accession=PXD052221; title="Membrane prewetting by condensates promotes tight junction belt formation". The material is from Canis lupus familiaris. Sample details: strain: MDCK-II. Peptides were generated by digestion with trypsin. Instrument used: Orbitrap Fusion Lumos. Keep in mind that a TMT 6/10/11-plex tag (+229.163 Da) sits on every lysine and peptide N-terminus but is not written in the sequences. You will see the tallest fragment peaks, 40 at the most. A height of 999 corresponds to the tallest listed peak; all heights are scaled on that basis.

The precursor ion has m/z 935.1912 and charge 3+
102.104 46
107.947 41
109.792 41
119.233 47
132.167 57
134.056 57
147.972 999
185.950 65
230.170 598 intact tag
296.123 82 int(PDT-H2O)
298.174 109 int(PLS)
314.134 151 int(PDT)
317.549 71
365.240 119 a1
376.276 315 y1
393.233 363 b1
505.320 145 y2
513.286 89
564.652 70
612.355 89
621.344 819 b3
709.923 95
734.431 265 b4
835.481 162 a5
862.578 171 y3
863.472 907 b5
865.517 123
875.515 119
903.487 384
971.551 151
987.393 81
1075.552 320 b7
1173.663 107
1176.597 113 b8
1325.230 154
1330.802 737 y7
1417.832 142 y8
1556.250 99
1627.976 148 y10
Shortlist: {"YIDLEPDTPLSPEELKEK": "very high, 99%"}
Modifications: only the fixed ones
Explained intensity: 66%
Order taken from the database: I2-D3, P6-D7, P9-L10, P12-L15